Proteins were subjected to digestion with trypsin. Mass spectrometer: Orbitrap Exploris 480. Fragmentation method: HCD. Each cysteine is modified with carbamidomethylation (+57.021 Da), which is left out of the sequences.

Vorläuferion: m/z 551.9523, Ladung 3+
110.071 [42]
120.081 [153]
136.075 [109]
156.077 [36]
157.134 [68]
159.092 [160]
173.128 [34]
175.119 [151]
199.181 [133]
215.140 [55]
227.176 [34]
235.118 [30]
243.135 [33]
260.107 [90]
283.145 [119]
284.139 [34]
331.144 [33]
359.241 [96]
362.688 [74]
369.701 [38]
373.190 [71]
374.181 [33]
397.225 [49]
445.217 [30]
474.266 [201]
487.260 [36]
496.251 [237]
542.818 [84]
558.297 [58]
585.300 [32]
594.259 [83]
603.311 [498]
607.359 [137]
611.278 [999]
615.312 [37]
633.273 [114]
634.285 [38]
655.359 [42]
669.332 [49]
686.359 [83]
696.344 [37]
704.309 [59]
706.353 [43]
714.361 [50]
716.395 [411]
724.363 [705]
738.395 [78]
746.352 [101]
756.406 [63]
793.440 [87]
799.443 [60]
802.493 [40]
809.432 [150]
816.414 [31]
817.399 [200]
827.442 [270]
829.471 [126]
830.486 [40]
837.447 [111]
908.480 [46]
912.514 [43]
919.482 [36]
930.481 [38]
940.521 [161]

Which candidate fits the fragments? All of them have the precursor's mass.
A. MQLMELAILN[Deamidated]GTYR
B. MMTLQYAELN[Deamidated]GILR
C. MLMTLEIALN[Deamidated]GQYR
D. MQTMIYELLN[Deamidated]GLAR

Result: A, MQLMELAILN[Deamidated]GTYR.

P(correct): 0.99
Fragment ions: 175.119 y(1); 496.251 y(4); 611.278 y(5); 724.363 y(6); 362.688 y(6)²⁺; 837.447 y(7); 908.480 y(8); 260.107 b(2); 373.190 b(3); 633.273 b(5); 746.352 b(6); 817.399 b(7); 930.481 b(8); 706.353 y(6)-H2O; 199.181 internal-IL-CO; 215.140 internal-EL-CO; 227.176 internal-IL; 243.135 internal-EL; 487.260 internal-LMEL; 136.075 Y immonium